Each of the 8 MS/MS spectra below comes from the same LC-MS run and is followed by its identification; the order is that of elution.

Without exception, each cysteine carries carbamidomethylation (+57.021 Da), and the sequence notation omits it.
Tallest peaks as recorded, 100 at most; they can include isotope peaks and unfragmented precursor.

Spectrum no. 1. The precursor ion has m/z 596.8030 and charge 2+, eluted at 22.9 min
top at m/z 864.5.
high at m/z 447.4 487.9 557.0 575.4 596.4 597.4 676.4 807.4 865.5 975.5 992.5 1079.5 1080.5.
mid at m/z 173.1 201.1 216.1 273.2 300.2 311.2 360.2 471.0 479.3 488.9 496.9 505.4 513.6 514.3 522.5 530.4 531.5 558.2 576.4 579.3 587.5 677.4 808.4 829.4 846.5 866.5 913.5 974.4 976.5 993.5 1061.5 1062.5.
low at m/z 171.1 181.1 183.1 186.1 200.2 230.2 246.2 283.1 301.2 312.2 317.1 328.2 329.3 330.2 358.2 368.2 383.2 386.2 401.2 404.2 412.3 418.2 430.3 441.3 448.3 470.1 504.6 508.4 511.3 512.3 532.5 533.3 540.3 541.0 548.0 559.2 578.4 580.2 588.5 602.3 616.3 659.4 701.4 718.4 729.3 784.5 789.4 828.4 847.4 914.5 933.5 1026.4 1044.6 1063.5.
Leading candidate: ISQGMTQSNVK - secure, 99%
Modifications: none
Calculated monoisotopic mass: 1191.5918 Da
Error: -0.3 ppm
Cleavages seen: 9 of 10
Annotation: 173.1: a2; 183.1: b2-H2O; 201.1: b2; 246.2: y2; 311.2: b3-H2O; 329.3: b3; 360.2: y3; 368.2: b4-H2O; 386.2: b4; 430.3: y4-NH3; 447.4: y4; 448.3: y4 iso1; 487.9: y9-H2O++; 575.4: y5; 576.4: y5 iso1; 659.4: y6-NH3; 676.4: y6; 677.4: y6 iso1; 729.3: b7-NH3; 789.4: y7-H2O; 807.4: y7; 808.4: y7 iso1; 846.5: y8-H2O; 864.5: y8; 865.5: y8 iso1; 975.5: y9-NH3; 976.5: y9-NH3 iso1; 992.5: y9; 993.5: y9 iso1; 1061.5: y10-H2O; 1062.5: y10-NH3; 1063.5: y10-NH3 iso1; 1079.5: y10; 1080.5: y10 iso1

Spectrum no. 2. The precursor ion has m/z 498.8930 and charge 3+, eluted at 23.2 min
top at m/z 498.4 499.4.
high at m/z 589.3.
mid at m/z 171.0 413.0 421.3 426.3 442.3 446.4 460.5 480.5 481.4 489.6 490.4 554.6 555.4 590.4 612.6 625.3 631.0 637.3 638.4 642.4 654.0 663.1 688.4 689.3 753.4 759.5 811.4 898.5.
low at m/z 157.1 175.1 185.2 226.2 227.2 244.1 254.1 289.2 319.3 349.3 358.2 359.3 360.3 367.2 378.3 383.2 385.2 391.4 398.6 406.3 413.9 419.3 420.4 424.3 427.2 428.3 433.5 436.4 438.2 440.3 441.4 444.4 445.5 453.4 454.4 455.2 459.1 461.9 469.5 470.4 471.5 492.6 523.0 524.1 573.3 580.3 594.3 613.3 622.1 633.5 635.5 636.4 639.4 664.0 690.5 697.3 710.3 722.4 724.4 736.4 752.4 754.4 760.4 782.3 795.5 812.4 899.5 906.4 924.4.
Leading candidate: AVTDSDM[Oxidation]AVYHNR - secure, 99%
Modifications: oxidation on M7
Calculated monoisotopic mass: 1493.6569 Da
Error: +0.2 ppm
Cleavages seen: 8 of 12
Annotation: 157.1: y1-H2O; 171.0: b2; 175.1: y1; 289.2: y2; 426.3: y3; 442.3: y11+++; 554.6: y9++; 589.3: y4 or b6; 612.6: y10++; 663.1: y11++; 688.4: y5; 736.4: b7; 759.5: y6; 760.4: y6 iso1

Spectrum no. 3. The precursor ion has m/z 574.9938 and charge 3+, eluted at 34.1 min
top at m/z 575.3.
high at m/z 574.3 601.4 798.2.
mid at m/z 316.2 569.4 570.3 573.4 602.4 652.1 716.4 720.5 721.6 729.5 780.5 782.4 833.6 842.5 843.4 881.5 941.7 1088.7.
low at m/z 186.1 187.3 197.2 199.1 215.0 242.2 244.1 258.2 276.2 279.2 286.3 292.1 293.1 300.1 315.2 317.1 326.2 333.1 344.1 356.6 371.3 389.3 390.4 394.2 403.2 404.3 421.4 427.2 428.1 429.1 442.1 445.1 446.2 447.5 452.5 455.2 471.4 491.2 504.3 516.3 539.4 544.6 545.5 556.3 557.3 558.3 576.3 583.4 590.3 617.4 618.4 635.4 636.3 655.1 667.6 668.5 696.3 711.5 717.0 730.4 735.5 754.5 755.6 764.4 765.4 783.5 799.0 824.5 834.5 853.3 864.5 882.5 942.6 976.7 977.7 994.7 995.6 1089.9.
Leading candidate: KYETLFVLKPDLEK - secure, 99%
Modifications: none
Calculated monoisotopic mass: 1721.9604 Da
Error: -0.5 ppm
Cleavages seen: 11 of 13
Annotation: 258.2: y2-H2O; 276.2: y2; 292.1: b2; 371.3: y3-H2O; 389.3: y3; 403.2: b3-H2O; 421.4: b3; 471.4: y8++; 504.3: y4; 569.4: precursor-H2O+++; 601.4: y5; 602.4: y5 iso1; 617.4: b5-H2O; 635.4: b5; 652.1: y11++; 711.5: y6-H2O; 716.4: y12++; 729.5: y6; 730.4: y6 iso1; 754.5: a6; 764.4: b6-H2O; 765.4: b6-NH3; 782.4: b6; 783.5: b6 iso1; 798.2: y13++; 842.5: y7; 864.5: b7-NH3; 881.5: b7; 882.5: b7 iso1; 941.7: y8; 942.6: y8 iso1; 994.7: b8; 995.6: b8 iso1; 1088.7: y9

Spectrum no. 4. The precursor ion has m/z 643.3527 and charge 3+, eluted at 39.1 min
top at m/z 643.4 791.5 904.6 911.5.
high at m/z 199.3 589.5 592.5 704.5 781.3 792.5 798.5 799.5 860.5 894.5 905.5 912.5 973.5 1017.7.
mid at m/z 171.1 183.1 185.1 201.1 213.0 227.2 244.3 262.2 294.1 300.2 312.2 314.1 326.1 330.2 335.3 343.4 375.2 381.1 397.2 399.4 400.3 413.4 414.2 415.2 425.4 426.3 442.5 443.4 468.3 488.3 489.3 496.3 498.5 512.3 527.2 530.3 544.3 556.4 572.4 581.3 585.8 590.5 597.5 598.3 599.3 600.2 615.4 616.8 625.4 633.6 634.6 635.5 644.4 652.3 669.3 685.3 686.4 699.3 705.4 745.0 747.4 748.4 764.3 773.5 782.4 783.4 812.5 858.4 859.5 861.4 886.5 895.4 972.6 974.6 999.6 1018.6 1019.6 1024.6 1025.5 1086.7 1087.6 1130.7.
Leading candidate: IAGNNQAEIILSDTLISR - secure, 99%
Modifications: none
Calculated monoisotopic mass: 1927.0375 Da
Error: -0.6 ppm
Cleavages seen: 12 of 17
Annotation: 185.1: b2; 244.3: y2-H2O; 262.2: y2; 375.2: y3; 488.3: y4; 572.4: y5-NH3; 581.3: b6-NH3; 589.5: y5; 590.5: y5 iso1; 598.3: b6; 599.3: b6 iso1; 652.3: b7-NH3; 669.3: b7; 686.4: y6-H2O; 704.5: y6; 705.4: y6 iso1; 773.5: y7-H2O; 791.5: y7; 792.5: y7 iso1; 798.5: b8; 799.5: b8 iso1; 904.6: y8; 905.5: y8 iso1; 911.5: b9; 912.5: b9 iso1; 1017.7: y9; 1018.6: y9 iso1; 1024.6: b10; 1025.5: b10 iso1; 1130.7: y10

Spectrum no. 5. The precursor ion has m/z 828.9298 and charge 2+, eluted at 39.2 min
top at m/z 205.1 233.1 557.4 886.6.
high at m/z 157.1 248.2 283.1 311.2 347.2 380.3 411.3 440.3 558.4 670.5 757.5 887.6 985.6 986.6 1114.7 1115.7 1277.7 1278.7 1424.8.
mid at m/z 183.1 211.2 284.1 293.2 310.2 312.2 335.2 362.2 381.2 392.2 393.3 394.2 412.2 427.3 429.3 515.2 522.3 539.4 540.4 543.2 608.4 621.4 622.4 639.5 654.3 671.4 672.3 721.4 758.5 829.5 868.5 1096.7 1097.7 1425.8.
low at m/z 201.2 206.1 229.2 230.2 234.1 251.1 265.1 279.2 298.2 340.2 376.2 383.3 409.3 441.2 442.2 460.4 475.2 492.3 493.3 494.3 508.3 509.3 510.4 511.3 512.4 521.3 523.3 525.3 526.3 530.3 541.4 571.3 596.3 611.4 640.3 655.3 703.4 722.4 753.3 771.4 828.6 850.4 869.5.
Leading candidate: TMFYEVESLPIVTK - secure, 99%
Modifications: none
Calculated monoisotopic mass: 1655.8480 Da
Error: -1.8 ppm
Cleavages seen: 11 of 13
Annotation: 205.1: a2; 233.1: b2; 248.2: y2; 347.2: y3; 362.2: b3-H2O; 380.3: b3; 381.2: b3 iso1; 460.4: y4; 515.2: a4; 525.3: b4-H2O; 539.4: y5-H2O; 543.2: b4; 557.4: y5; 558.4: y5 iso1; 639.5: y11++; 654.3: b5-H2O; 655.3: b5-H2O iso1; 670.5: y6; 671.4: y6 iso1; 672.3: b5; 753.3: b6-H2O; 757.5: y7; 758.5: y7 iso1; 771.4: b6; 868.5: y8-H2O; 886.6: y8; 887.6: y8 iso1; 985.6: y9; 986.6: y9 iso1; 1096.7: y10-H2O; 1114.7: y10; 1115.7: y10 iso1; 1277.7: y11; 1278.7: y11 iso1; 1424.8: y12; 1425.8: y12 iso1

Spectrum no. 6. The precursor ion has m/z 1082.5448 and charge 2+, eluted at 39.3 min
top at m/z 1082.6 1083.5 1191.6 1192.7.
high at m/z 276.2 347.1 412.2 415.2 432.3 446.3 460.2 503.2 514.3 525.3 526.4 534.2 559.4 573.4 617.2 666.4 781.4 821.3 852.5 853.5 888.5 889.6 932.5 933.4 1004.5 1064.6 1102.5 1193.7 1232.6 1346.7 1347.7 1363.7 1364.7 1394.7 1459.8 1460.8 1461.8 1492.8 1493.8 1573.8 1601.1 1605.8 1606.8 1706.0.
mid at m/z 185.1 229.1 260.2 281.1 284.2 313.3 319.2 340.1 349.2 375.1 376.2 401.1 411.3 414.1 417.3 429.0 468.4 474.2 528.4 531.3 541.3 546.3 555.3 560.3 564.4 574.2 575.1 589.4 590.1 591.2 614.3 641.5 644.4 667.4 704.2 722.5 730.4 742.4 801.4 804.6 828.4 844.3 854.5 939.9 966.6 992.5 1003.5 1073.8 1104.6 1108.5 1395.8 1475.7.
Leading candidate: FGAALVLEGDPEIADYQDLK - secure, 99%
Modifications: none
Calculated monoisotopic mass: 2163.0736 Da
Error: +0.7 ppm
Cleavages seen: 12 of 19
Annotation: 260.2: y2; 276.2: b3; 319.2: a4; 347.1: b4; 375.1: y3; 432.3: a5; 460.2: b5; 503.2: y4; 531.3: a6; 541.3: b6-H2O; 559.4: b6; 644.4: a7; 666.4: y5; 667.4: y5 iso1; 781.4: y6; 801.4: b8; 852.5: y7; 1073.8: precursor-H2O++; 1191.6: y10; 1192.7: y10 iso1; 1363.7: y12; 1364.7: y12 iso1; 1475.7: y13-NH3; 1605.8: y14

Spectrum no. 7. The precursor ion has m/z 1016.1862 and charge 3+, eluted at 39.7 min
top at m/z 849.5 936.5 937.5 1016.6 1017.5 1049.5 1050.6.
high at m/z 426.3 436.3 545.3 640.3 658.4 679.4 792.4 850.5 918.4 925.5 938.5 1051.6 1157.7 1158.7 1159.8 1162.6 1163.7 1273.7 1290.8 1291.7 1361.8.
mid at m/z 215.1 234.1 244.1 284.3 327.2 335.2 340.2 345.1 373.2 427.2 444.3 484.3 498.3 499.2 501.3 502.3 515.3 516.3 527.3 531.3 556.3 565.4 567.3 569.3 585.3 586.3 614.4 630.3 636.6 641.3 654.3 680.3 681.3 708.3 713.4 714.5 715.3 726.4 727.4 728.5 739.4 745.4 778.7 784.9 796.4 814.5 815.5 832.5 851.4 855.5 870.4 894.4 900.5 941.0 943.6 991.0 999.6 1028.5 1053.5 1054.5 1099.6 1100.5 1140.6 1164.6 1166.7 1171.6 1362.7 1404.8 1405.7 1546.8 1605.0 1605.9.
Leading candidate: ITSAEGVSSPLEGTLDQAQLLSGINETTSK - secure, 99%
Modifications: none
Calculated monoisotopic mass: 3045.5354 Da
Error: +0.5 ppm
Cleavages seen: 20 of 29
Annotation: 215.1: b2; 234.1: y2; 335.2: y3; 340.2: y6++; 373.2: b4; 436.3: y4; 484.3: b5-H2O; 502.3: b5; 531.3: a6; 565.4: y5; 640.3: b7-H2O; 641.3: b7-H2O iso1; 658.4: b7; 679.4: y6; 680.3: y6 iso1; 727.4: b8-H2O; 745.4: b8; 792.4: y7; 814.5: b9-H2O; 815.5: b9-H2O iso1; 832.5: b9; 849.5: y8; 850.5: y8 iso1; 936.5: y9; 937.5: y9 iso1; 999.6: b20++; 1049.5: y10; 1050.6: y10 iso1; 1162.6: y11; 1163.7: y11 iso1; 1171.6: b12; 1290.8: y12; 1291.7: y12 iso1; 1361.8: y13; 1362.7: y13 iso1; 1605.0: y15; 1605.9: y15 iso1

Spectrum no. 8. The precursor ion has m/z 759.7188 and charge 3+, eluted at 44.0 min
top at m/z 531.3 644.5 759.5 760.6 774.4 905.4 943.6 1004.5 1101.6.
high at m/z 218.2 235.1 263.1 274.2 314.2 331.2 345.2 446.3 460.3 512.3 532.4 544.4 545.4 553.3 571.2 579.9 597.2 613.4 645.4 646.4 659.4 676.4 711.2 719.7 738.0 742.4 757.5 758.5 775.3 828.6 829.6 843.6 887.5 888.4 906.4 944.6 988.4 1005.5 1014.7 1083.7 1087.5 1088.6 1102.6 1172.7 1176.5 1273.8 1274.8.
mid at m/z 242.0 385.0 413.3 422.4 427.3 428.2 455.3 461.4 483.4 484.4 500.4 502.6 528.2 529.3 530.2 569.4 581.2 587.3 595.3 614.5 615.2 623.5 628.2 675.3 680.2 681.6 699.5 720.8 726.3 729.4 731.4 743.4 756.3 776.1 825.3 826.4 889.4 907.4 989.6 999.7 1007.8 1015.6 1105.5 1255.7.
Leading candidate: VYGPDGGQMVTASADALIAEIAK - secure, 99%
Modifications: none
Calculated monoisotopic mass: 2276.1358 Da
Error: -0.6 ppm
Cleavages seen: 15 of 22
Annotation: 218.2: y2; 235.1: a2; 263.1: b2; 314.2: y3-NH3; 331.2: y3; 460.3: y4; 531.3: y5; 544.4: b11-H2O++; 553.3: b11++; 579.9: b12-H2O++; 623.5: b13-H2O++; 644.5: y6; 757.5: y7; 758.5: y7 iso1; 774.4: b8; 775.3: b8 iso1; 828.6: y8; 829.6: y8 iso1; 888.4: b9-NH3; 905.4: b9; 906.4: b9 iso1; 943.6: y9; 944.6: y9 iso1; 1004.5: b10; 1005.5: b10 iso1; 1014.7: y10; 1015.6: y10 iso1; 1087.5: b11-H2O; 1101.6: y11; 1102.6: y11 iso1; 1105.5: b11; 1172.7: y12; 1176.5: b12; 1273.8: y13; 1274.8: y13 iso1

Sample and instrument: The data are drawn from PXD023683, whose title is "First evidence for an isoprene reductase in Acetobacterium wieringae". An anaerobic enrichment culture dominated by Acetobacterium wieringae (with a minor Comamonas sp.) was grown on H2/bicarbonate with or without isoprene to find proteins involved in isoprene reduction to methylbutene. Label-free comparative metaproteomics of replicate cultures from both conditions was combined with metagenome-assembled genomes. Recorded for this sample: organism: enrichment culture (Acetobacterium wieringae and Comamonas sp.); material: cells; medium: H2/bicarbonate minimal medium; treatment: isoprene; time: 10 days. Proteolytic enzyme: trypsin. Mass spectrometer: Orbitrap Fusion Lumos. Fragmentation method: HCD. Fragment m/z values are accurate only to about 0.5.